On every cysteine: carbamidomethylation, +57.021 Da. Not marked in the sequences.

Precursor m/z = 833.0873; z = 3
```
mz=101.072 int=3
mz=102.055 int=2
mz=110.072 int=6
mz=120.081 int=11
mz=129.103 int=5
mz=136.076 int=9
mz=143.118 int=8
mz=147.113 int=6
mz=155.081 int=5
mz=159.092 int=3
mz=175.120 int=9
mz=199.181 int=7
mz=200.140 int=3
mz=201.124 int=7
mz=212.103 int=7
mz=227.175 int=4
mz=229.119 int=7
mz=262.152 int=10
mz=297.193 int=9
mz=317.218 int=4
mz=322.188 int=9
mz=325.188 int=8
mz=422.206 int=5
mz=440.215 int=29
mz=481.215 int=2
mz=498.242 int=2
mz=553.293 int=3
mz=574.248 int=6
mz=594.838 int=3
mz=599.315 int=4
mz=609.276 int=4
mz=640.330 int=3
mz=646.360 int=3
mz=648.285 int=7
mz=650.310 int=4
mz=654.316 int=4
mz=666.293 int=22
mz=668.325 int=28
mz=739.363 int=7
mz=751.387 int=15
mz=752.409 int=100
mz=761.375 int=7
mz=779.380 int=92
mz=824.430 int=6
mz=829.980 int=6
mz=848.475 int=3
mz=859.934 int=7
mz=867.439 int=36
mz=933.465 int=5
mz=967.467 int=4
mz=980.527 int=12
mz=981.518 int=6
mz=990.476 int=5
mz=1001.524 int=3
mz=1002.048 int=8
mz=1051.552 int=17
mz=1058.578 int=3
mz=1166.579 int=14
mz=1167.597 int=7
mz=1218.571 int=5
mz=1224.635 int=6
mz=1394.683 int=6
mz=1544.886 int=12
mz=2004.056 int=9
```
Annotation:
ion	m/z
y1	175.120
y2	322.188
y6	752.409
y7	867.439
y8	980.527
y9	1051.552
y10	1166.579
y11(2+)	640.330
y12	1394.683
y16(2+)	859.934
b6	481.215
b7	609.276
b8	666.293
b9	779.380
b11	933.465
b12	990.476
b14	1218.571
b8-H2O	648.285
b9-H2O	761.375
a9	751.387
internal-PG	155.081
internal-ID-CO	201.124
internal-PGG	212.103
internal-ID	229.119
internal-GIPG	325.188
internal-PGGID	440.215
Imm-Q	101.072
Imm-H	110.072
Imm-F	120.081
Imm-Y	136.076
Interpretation: HGGTGAQGIPGGIDLDAIDPYAVFR (confidence 0.99)
Formula: C111H169N31O35
Explained intensity: 70%
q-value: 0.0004
Species: Trypanosoma brucei
Observed mass: 2496.240 Da

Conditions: Taxon: Trypanosoma brucei. Protein cleavage by trypsin. Acquired on Q Exactive. Fragments with a clear isotope pattern were recalculated as singly charged ions.